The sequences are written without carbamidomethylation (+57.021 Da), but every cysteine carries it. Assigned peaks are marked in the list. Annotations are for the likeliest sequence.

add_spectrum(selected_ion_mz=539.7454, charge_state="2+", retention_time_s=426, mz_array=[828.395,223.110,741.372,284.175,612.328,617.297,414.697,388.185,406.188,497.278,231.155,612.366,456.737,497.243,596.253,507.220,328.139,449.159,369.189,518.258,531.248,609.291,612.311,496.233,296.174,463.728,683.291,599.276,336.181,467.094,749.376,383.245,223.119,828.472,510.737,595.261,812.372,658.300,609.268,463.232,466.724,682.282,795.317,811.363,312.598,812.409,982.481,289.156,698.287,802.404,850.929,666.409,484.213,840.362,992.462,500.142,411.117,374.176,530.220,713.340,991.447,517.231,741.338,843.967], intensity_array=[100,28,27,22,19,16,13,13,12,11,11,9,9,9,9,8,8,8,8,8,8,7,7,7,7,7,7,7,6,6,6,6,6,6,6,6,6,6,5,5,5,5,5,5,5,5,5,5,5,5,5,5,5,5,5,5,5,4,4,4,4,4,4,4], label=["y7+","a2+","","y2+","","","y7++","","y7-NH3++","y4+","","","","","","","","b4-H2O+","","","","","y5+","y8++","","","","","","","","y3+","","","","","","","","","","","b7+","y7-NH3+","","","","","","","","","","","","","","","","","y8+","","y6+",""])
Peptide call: SYSEDNVHK - 99%
Molecular formula: C45H67N13O18; Monoisotopic mass: 1077.4727 Da; Precursor mass error: +3.3 ppm; Intensity explained: 40%; Backbone bonds with an ion: 7 of 8; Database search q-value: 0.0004; Precursor neutral mass: 1077.476 Da; Order taken from the database: H8-K9

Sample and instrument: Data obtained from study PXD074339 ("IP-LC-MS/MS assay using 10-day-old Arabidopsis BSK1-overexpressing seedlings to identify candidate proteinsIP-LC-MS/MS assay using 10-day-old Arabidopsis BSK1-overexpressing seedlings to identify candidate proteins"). The sample was prepared from Arabidopsis thaliana. Conditions of this sample: material: seedlings; time: 10 days; extract: anti-GFP immunoprecipitation. Peptides were produced with trypsin as the protease. Setup: timsTOF Pro, CID.